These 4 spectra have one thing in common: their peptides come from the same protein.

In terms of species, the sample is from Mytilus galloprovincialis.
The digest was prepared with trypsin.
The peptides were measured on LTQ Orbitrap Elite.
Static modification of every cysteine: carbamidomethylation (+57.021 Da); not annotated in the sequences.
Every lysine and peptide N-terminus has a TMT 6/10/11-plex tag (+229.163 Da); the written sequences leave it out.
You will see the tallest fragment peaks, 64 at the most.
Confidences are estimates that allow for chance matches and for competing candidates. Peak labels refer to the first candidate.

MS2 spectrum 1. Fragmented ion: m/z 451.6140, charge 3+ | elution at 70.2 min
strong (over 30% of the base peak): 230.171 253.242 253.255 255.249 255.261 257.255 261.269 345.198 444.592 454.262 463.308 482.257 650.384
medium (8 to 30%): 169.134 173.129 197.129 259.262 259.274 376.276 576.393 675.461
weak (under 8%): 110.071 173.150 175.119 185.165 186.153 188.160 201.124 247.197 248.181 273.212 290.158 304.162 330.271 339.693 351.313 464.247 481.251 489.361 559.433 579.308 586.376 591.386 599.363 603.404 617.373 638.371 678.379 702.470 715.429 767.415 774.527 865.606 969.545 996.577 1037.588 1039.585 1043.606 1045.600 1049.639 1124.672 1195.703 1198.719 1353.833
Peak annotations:
b2+: 482.257
a2+: 454.262
b1+: 345.198
a4+: 650.384
y2+: 463.308
cleaved tag: 230.171
y3+: 576.393
y1+: 376.276
y4+: 675.461
imm. H: 110.071
b4+: 678.379
b3++: 290.158
b2-H2O+: 464.247
b4++: 339.693
b3+: 579.308
y5+: 774.527
ID: DHPVVISK (confident)

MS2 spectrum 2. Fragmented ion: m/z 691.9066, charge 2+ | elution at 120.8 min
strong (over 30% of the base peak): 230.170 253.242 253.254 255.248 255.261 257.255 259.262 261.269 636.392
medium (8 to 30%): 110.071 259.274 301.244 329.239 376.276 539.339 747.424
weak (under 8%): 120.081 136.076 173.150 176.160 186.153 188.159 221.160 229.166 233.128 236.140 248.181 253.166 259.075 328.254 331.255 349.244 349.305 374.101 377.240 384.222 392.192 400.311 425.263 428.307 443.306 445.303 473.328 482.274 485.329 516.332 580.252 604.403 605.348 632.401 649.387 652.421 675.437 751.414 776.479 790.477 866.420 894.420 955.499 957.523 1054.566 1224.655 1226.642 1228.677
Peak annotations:
cleaved tag: 230.170
y3+: 636.392
y1+: 376.276
b1+: 329.239
a1+: 301.244
b5+: 747.424
y2+: 539.339
b3+: 485.329
imm. F: 120.081
b2+: 428.307
a4+: 604.403
y6+: 955.499
b4+: 632.401
imm. Y: 136.076
y4+: 751.414
a2+: 400.311
ID: VVGFDPYK (confident)

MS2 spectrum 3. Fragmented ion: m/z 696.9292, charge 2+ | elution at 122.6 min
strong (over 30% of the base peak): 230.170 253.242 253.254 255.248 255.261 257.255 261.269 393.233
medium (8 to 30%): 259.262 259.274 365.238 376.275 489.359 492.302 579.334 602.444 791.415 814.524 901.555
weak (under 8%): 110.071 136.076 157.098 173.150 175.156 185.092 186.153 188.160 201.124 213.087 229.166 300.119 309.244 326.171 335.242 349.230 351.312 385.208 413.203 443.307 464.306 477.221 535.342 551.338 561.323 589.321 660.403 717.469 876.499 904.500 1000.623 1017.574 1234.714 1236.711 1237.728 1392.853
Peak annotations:
cleaved tag: 230.170
b1+: 393.233
b5+: 791.415
a1+: 365.238
y1+: 376.275
b3+: 579.334
b2+: 492.302
y5+: 814.524
y3+: 602.444
y6+: 901.555
y2+: 489.359
a2+: 464.306
int SPD: 300.119
int PDL: 326.171
p+: 1392.853
b6+: 904.500
y7+: 1000.623
y4+: 717.469
a3+: 551.338
int SPDL: 413.203
imm. Y: 136.076
b3-H2O+: 561.323
a6+: 876.499
b7+: 1017.574
ID: YVSPDLLK (confident)

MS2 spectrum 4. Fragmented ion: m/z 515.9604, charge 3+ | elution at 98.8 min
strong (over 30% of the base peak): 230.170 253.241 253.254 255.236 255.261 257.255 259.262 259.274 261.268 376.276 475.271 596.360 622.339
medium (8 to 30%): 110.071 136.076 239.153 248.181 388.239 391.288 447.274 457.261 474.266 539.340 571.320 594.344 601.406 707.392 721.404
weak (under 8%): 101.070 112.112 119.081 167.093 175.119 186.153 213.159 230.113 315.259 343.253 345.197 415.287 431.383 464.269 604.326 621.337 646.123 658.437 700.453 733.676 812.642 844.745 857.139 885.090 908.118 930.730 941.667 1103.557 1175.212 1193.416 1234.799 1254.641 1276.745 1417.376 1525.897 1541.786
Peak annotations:
cleaved tag: 230.170
b4+: 622.339
b3+: 475.271
y3+: 596.360
y1+: 376.276
a4+: 594.344
imm. Y: 136.076
y2+: 539.340
b5+: 721.404
a3+: 447.274
y4-NH3+: 707.392
b2+: 388.239
b3-H2O+: 457.261
b4-H2O+: 604.326
imm. Q: 101.070
ID: ASSFVTQGYK (confident)

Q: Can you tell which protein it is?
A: Multifunctional protein CAD (MGAL_10B027327, A0A8B6FPV1).

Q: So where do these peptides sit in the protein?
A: VVGFDPYK (29-36), DHPVVISK (364-371), ASSFVTQGYK (650-659), YVSPDLLK (1353-1360).

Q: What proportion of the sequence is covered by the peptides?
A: Residues covered: 34; residues in the protein: 1475; coverage: 2%.